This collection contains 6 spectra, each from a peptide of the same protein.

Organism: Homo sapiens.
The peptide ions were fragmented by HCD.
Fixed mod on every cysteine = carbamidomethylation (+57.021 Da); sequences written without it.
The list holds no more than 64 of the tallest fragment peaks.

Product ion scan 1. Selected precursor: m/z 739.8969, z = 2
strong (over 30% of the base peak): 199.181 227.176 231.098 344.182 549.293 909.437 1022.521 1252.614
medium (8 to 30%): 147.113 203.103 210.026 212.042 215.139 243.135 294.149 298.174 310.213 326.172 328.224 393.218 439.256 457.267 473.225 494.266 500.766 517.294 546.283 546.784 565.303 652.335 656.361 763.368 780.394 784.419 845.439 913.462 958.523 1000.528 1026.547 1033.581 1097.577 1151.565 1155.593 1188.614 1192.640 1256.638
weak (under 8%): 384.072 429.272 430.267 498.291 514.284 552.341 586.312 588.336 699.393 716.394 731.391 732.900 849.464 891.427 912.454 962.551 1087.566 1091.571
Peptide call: ILTELEQSATVM(ox)K 0.99
Peak labels: 199.181 -> a2, 227.176 -> b2, 909.437 -> y8, 1252.614 -> y11, 231.098 -> internal TE, 344.182 -> internal LTE, 1022.521 -> y9, 294.149 -> y2, 457.267 -> b4, 652.335 -> y6, 780.394 -> y7, 439.256 -> b4-H2O, 1188.614 -> y11-CH4SO, 328.224 -> b3, 494.266 -> y4, 845.439 -> y8-CH4SO, 1151.565 -> y10, 326.172 -> internal LTE-H2O, 203.103 -> internal TE-CO, 215.139 -> internal LT, 958.523 -> y9-CH4SO, 393.218 -> y3, 310.213 -> b3-H2O, 565.303 -> y5, 243.135 -> internal EL, 763.368 -> y7-NH3, 147.113 -> y1, 473.225 -> internal TELE, 552.341 -> b5-H2O, 699.393 -> b6, 716.394 -> y7-CH4SO, 588.336 -> y6-CH4SO, 1087.566 -> y10-CH4SO, 891.427 -> y8-H2O, 430.267 -> y4-CH4SO, 429.272 -> a4

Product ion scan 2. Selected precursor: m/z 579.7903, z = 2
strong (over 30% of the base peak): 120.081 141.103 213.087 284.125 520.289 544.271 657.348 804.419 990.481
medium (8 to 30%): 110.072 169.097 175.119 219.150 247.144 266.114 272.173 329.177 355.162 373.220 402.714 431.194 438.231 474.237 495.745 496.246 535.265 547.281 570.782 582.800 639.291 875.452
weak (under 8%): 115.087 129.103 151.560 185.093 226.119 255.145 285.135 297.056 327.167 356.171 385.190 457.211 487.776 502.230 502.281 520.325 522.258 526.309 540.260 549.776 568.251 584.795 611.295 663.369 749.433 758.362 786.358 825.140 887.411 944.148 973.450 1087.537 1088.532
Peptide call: APDAFHFTPR 0.99
Peak labels: 544.271 -> y9++, 657.348 -> y5, 284.125 -> b3, 990.481 -> y8, 120.081 -> immonium F, 520.289 -> y4, 804.419 -> y6, 141.103 -> a2, 213.087 -> internal PD, 875.452 -> y7, 355.162 -> b4, 329.177 -> y5++, 272.173 -> y2, 373.220 -> y3, 169.097 -> b2, 474.237 -> a5, 110.072 -> immonium H, 438.231 -> y7++, 266.114 -> b3-H2O, 496.246 -> y8++ 13C, 570.782 -> prec-H2O++, 495.745 -> y8++, 402.714 -> y6++, 639.291 -> b6, 175.119 -> y1, 431.194 -> internal PDAF, 535.265 -> y9-H2O++, 502.230 -> b5, 1088.532 -> y9 13C, 285.135 -> internal FH, 327.167 -> a4, 255.145 -> y2-NH3, 611.295 -> a6, 1087.537 -> y9, 568.251 -> internal PDAFH, 786.358 -> b7, 758.362 -> a7, 185.093 -> internal PD-CO, 356.171 -> internal AFH, 502.281 -> y4-H2O, 973.450 -> y8-NH3, 887.411 -> b8

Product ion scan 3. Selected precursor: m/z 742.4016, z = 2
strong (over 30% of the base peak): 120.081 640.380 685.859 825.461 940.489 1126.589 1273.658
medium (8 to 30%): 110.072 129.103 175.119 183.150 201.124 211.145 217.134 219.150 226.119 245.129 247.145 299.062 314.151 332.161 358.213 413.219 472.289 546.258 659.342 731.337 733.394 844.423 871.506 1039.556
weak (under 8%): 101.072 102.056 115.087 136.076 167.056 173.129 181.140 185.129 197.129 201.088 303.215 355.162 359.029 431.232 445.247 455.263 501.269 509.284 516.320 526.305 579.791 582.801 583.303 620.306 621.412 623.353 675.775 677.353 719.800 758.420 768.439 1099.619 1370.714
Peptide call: IPFSVDGQPAPSLR 0.99
Peak labels: 640.380 -> y6, 685.859 -> y13++, 940.489 -> y9, 825.461 -> y8, 120.081 -> immonium F, 1126.589 -> y11, 1273.658 -> y12, 211.145 -> b2, 1039.556 -> y10, 472.289 -> y4, 217.134 -> internal PF-CO, 175.119 -> y1, 183.150 -> a2, 245.129 -> internal PF, 226.119 -> internal QP, 332.161 -> internal PFS, 201.124 -> internal SL, 546.258 -> internal PFSVD, 844.423 -> b8, 659.342 -> b6, 358.213 -> b3, 733.394 -> prec-H2O++, 314.151 -> internal PFS-H2O, 526.305 -> b5-H2O, 173.129 -> internal SL-CO, 431.232 -> internal PFSV, 445.247 -> b4, 768.439 -> y7, 1370.714 -> y13, 455.263 -> y4-NH3, 623.353 -> y6-NH3, 101.072 -> immonium Q

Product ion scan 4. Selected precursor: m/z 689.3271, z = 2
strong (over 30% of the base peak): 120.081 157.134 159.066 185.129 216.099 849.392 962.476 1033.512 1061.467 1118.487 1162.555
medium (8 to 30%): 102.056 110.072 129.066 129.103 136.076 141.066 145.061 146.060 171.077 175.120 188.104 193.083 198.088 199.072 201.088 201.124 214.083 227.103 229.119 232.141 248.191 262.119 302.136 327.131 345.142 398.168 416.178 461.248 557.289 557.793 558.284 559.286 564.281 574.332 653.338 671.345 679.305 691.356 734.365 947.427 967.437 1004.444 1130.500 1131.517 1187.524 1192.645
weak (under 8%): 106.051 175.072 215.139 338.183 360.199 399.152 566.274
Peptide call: NTEAIDCITQGR 0.99
Peak labels: 849.392 -> y7, 962.476 -> y8, 216.099 -> b2, 1033.512 -> y9, 1162.555 -> y10, 734.365 -> y6, 461.248 -> y4, 416.178 -> b4, 232.141 -> y2, 175.120 -> y1, 398.168 -> b4-H2O, 188.104 -> a2, 345.142 -> b3, 327.131 -> b3-H2O, 198.088 -> b2-H2O, 102.056 -> immonium E, 574.332 -> y5, 199.072 -> b2-NH3, 302.136 -> internal TEA, 360.199 -> y3, 399.152 -> b4-NH3

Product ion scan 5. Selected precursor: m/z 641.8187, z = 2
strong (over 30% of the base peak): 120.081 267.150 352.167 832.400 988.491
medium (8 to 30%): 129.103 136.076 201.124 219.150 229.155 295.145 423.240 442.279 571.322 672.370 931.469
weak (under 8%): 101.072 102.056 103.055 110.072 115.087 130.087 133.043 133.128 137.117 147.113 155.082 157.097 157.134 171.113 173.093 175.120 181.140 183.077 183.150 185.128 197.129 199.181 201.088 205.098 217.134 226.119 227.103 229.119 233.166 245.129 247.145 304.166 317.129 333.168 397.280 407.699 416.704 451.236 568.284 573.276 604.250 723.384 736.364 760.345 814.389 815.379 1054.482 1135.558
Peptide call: FFGVCTEGRPL 0.99
Peak labels: 120.081 -> immonium F, 832.400 -> y7, 988.491 -> y9, 267.150 -> a2, 352.167 -> b3, 295.145 -> b2, 672.370 -> y6, 442.279 -> y4, 129.103 -> internal GV-CO, 423.240 -> a4, 931.469 -> y8, 571.322 -> y5, 229.155 -> y2, 416.704 -> y7++, 102.056 -> immonium E, 133.043 -> immonium C(cam), 205.098 -> internal FG, 1135.558 -> y10, 568.284 -> y10++, 304.166 -> internal FGV, 317.129 -> internal GVC, 1054.482 -> b9, 814.389 -> y7-H2O, 451.236 -> b4, 815.379 -> y7-NH3, 157.097 -> internal GV, 407.699 -> y7-H2O++

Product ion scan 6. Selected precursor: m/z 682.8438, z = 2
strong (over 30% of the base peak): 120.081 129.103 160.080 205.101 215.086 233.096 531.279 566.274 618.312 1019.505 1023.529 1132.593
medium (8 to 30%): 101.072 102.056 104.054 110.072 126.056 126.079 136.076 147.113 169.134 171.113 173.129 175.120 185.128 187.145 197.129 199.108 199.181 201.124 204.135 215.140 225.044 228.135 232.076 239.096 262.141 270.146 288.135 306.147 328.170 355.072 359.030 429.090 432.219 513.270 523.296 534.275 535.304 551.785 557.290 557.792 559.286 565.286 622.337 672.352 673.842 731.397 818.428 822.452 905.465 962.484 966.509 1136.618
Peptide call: MTLGGSSLSPTEGK 0.99
Peak labels: 1019.505 -> y11, 531.279 -> y5, 215.086 -> b2-H2O, 233.096 -> b2, 205.101 -> a2, 618.312 -> y6, 1132.593 -> y12, 129.103 -> y1-H2O, 328.170 -> b3-H2O, 818.428 -> y8, 962.484 -> y10, 905.465 -> y9, 201.124 -> internal SL, 187.145 -> internal TL-CO, 104.054 -> immonium M, 171.113 -> internal LG, 147.113 -> y1, 199.108 -> internal PT, 215.140 -> internal TL, 557.792 -> y12-H2O++, 204.135 -> y2, 173.129 -> internal SL-CO, 673.842 -> prec-H2O++, 513.270 -> y5-H2O, 228.135 -> internal LGG, 731.397 -> y7, 102.056 -> immonium E, 197.129 -> internal TL-H2O

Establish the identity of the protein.
High affinity nerve growth factor receptor (NTRK1, P04629).

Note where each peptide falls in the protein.
APDAFHFTPR (107-116), ILTELEQSATVMK (228-240), IPFSVDGQPAPSLR (301-314), MTLGGSSLSPTEGK (469-482), FFGVCTEGRPL (575-585), NTEAIDCITQGR (733-744).

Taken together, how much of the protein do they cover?
The covered part amounts to 74 of 796 residues (9%).